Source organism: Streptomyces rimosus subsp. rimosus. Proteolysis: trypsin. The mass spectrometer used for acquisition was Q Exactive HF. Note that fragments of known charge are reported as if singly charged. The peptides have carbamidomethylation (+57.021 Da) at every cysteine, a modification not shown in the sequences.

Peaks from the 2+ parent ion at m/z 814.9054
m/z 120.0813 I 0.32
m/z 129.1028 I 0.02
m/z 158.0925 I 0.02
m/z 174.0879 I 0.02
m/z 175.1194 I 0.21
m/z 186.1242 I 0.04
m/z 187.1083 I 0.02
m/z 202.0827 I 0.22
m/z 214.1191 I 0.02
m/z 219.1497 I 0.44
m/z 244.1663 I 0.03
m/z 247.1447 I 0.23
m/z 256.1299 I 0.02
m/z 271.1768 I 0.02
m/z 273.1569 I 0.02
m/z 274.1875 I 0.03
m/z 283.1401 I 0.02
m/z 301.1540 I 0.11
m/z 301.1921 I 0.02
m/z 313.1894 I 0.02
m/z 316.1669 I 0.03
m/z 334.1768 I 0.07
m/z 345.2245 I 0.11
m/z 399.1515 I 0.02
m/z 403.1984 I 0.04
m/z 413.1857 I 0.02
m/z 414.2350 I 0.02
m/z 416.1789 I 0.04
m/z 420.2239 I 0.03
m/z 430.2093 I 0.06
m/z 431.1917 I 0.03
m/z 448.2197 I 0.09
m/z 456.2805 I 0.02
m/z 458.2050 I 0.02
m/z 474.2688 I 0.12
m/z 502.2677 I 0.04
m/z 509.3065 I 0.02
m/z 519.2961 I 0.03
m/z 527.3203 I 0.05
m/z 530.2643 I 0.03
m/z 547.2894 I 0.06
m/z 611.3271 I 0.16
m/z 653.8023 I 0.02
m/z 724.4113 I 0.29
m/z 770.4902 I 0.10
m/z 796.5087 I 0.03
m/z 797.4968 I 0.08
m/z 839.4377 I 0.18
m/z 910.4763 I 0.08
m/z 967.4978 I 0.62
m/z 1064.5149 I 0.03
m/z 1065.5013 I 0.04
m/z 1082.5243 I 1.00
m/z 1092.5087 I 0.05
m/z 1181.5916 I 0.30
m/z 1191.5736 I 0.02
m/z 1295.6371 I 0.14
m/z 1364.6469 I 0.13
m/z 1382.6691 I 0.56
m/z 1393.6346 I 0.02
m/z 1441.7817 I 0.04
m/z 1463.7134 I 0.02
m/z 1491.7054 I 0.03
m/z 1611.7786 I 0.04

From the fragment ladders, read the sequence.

From precursor m/z 814.9054 and charge 2+, the neutral mass comes to 1627.796 Da.

y ladder (C-terminus first), start = water + proton (19.018):
y1 175.1194: +156.1016 = R
y2 274.1875: +99.0681 = V
y3 345.2245: +71.0370 = A
y4 474.2688: +129.0443 = E
y5 611.3271: +137.0583 = H
y6 724.4113: +113.0842 = L/I
y7 839.4377: +115.0264 = D
y8 910.4763: +71.0386 = A
y9 967.4978: +57.0215 = G
y10 1082.5243: +115.0265 = D
y11 1181.5916: +99.0673 = V
y12 1295.6371: +114.0455 = N
y13 1382.6691: +87.0320 = S
Going from the last y ion to the whole peptide (MH+): 246.13 = maybe F + V; order not shown

The b series is read from the N-terminus and starts from a proton (1.007):
b2 247.1447: +246.1374 = maybe F + V; order not shown
b3 334.1768: +87.0321 = S
b4 448.2197: +114.0429 = N
b5 547.2894: +99.0697 = V

From these steps alone: [246.1374 Da]SNVDGADLHEAVR. L stands for leucine or isoleucine, which have the same mass.

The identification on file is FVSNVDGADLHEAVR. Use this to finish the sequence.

246.1374: FV, 246.137 by calculation
Total: 1627.795 Da calculated, 1627.796 Da from the precursor.

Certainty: high, 99%
Matched peaks:
120.0813 imm. F
158.0925 y1-NH3
174.0879 internal SN-CO
175.1194 y1
186.1242 internal NV-CO
187.1083 internal VS
202.0827 internal SN
214.1191 internal NV
219.1497 a2
247.1447 b2
274.1875 y2
283.1401 internal VSN-H2O
301.1540 internal VSN
316.1669 b3-H2O
334.1768 b3
345.2245 y3
416.1789 internal SNVD
420.2239 y7++
430.2093 b4-H2O
431.1917 b4-NH3
448.2197 b4
474.2688 y4
519.2961 a5
530.2643 b5-NH3
547.2894 b5
611.3271 y5
724.4113 y6
839.4377 y7
910.4763 y8
967.4978 y9
1064.5149 y10-H2O
1065.5013 y10-NH3
1082.5243 y10
1181.5916 y11
1295.6371 y12
1364.6469 y13-H2O
1382.6691 y13